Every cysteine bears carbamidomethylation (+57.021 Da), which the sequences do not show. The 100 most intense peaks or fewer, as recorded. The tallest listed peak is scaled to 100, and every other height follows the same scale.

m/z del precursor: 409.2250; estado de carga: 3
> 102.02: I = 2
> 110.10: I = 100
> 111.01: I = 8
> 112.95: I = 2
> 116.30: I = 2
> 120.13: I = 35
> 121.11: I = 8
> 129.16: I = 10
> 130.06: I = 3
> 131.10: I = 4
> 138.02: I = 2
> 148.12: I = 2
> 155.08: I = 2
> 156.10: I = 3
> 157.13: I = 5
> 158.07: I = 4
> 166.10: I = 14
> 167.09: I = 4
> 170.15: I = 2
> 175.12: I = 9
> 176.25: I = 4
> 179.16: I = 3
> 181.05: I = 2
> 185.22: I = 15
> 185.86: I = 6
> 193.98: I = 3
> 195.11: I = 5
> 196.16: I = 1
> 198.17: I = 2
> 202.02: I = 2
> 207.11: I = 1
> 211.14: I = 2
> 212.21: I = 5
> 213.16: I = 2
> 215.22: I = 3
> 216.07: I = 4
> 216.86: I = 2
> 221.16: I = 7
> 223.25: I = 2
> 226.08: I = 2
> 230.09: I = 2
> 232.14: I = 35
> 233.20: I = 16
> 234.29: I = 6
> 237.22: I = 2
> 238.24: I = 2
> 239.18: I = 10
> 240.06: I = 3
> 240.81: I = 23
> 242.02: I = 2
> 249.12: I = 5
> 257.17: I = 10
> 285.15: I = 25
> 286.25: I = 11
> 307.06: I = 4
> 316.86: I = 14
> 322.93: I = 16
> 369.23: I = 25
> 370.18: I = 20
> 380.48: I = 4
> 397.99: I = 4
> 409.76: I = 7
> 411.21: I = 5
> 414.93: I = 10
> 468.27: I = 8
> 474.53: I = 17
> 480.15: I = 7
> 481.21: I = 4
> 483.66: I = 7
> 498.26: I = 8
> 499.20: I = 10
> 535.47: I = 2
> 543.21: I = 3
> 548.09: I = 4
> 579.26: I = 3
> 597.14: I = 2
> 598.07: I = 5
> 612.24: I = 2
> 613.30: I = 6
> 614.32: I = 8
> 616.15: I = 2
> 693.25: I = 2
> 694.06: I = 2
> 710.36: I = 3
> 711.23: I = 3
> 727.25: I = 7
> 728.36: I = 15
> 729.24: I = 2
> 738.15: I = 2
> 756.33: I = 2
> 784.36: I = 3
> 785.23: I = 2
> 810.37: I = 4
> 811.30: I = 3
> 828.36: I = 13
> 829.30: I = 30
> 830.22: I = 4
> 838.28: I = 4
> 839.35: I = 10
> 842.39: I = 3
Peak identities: 728.36 (y6), 257.17 (b2), 498.26 (b4), 829.30 (b7), 322.93 (b8+++), 839.35 (y7-NH3), 239.18 (b2-H2O), 129.16 (b2++ or y1-H2O), 110.10 (H immonium), 729.24 (y6 M+1), 830.22 (b7 M+1)
Sequence: KQIQDSEHIK (tentative, 60%) / KQLQREMHR (speculative, 5%) / something else (speculative, 35%)
Precursor neutral mass: 1224.653 Da

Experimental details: Digestion of the proteins employed trypsin. Mass spectrometer used: Orbitrap Fusion Lumos. Fragment tolerance: 0.5 m/z.